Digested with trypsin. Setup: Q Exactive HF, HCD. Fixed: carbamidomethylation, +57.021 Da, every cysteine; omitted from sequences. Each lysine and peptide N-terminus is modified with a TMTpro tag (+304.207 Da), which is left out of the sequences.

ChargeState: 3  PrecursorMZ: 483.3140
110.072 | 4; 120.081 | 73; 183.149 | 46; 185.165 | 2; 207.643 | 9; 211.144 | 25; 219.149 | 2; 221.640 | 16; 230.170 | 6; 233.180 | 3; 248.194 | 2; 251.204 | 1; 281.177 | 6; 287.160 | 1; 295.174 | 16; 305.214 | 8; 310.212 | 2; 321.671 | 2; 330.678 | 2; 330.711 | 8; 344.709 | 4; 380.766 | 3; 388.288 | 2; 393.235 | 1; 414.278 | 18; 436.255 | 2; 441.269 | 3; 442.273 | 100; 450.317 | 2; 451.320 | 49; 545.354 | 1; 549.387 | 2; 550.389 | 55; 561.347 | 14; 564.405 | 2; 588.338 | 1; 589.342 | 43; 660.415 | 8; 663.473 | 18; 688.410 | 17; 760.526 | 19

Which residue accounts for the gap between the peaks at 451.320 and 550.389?
The match is valine (V): gap 99.069, residue mass 99.068.

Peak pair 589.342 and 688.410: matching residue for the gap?
The two peaks differ by 99.068; this matches valine (V), residue mass 99.068.

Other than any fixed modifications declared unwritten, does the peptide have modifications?
No modifications to list.

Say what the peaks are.
b1 (442.27), imm. F (120.08), y2 (550.39), y1 (451.32), int PL-CO (183.15), b2 (589.34), int PL (211.14), y4 (760.53), y3 (663.47), a1 (414.28), b3 (688.41), b1^2 (221.64), b2^2 (295.17), a2 (561.35), tag ion (305.21), a3 (660.42), b3^2 (344.71), imm. H (110.07), y4^2 (380.77), int VPL (310.21), b4^2 (393.24)

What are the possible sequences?
HFVPLVK (confidence 0.99)

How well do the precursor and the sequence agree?
By calculation the m/z is 483.3142, which means an error of -0.4 ppm.

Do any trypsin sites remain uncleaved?
None were missed.

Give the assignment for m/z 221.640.
m/z 221.640 is due to b1^2, that is, the first residue (H), charge 2+.

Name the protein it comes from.
Serine/threonine-protein phosphatase 2A 65 kDa regulatory subunit A alpha isoform (PPP2R1A, P30153), residues 127 to 133.